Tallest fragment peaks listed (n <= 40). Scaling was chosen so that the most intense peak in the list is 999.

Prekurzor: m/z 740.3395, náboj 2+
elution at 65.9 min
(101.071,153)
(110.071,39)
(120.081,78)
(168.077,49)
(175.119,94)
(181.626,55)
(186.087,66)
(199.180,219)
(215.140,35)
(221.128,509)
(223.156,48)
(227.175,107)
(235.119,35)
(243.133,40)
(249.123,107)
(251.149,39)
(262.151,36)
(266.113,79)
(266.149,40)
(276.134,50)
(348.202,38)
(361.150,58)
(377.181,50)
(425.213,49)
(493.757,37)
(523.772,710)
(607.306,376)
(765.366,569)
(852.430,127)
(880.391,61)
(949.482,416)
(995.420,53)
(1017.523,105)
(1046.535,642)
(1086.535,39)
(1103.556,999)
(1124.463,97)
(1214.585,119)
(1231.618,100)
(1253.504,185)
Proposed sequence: ILEEDDPGWYSR
P(correct): 99%
Modified residues: none
Elemental formula: C66H94N16O23
Theoretical neutral mass: 1478.6678 Da
Error: -2.2 ppm
Matched intensity: 22%
Bonds covered: 8 of 11
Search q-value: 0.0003
Stretches of unproven order: P7-W9
Fragment assignments: y1 = 175.119, a2 = 199.180, b2 = 227.175, y2 = 262.151, y3 = 425.213, y6 = 765.366, y7 = 880.391, y8 = 995.420, y9 = 1124.463, y10 = 1253.504

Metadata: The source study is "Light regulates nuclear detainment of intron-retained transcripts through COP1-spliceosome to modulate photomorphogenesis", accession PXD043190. Species of origin: Arabidopsis thaliana. Experimental condition: genotype: DCS2 overexpression (YFP tag); treatment: immunoprecipitation bait DCS2 (YFP tag). Enzyme: trypsin. For these measurements the instrument was Orbitrap Fusion and fragmentation was done by HCD.